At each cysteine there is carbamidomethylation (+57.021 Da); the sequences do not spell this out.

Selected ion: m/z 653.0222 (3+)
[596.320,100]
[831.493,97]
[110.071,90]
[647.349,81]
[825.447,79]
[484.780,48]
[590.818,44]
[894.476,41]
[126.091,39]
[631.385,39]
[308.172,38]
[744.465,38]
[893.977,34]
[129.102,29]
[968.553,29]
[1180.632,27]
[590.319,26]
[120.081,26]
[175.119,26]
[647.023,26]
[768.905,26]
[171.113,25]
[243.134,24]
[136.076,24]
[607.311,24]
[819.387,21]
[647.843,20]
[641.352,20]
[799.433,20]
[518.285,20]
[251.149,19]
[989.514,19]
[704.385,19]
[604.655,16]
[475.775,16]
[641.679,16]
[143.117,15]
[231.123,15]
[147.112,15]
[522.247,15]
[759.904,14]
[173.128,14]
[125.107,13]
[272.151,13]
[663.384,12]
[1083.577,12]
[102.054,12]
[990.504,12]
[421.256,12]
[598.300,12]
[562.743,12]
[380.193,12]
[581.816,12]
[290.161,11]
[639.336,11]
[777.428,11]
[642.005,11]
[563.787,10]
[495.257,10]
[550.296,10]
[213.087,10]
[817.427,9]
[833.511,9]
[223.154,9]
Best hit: [+42.0106]-KHLEINPDHSIIETLR (confidence 0.99)
Molecular formula: C86H141N25O27
Theoretical neutral mass: 1956.0429 Da
Mass error: +1.0 ppm
Explained intensity: 74%
Bonds covered: 12 of 15
Neutral mass: 1956.045 Da
Order not shown by the fragments: I12-L15
Identified fragments: immonium E 102.054 | immonium H 110.071 | a1 143.117 | b1 171.113 | y1 175.119 | int. PD 213.087 | int. HL-CO 223.154 | int. LE 243.134 | int. HL 251.149 | b2-H2O 290.161 | b2 308.172 | int. HLE 380.193 | b3 421.256 | y8-H2O²⁺ 475.775 | y8²⁺ 484.780 | b8²⁺ 495.257 | b4 550.296 | b9²⁺ 563.787 | y10-H2O²⁺ 581.816 | y10²⁺ 590.818 | y15³⁺ 596.320 | b10-H2O²⁺ 598.300 | y5 631.385 | y11-NH3²⁺ 639.336 | precursor-H2O³⁺ 647.023 | precursor-NH3³⁺ 647.349 | y11²⁺ 647.843 | b5 663.384 | y12²⁺ 704.385 | y6 744.465 | y13-H2O²⁺ 759.904 | y13²⁺ 768.905 | b6 777.428 | y14²⁺ 825.447 | y7 831.493 | y15²⁺ 893.977 | y15²⁺+i 894.476 | y8 968.553 | b8 989.514 | y9 1083.577 | y10 1180.632

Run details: The sample originates from Homo sapiens. The digest was prepared with trypsin. Fragment ions were generated by HCD.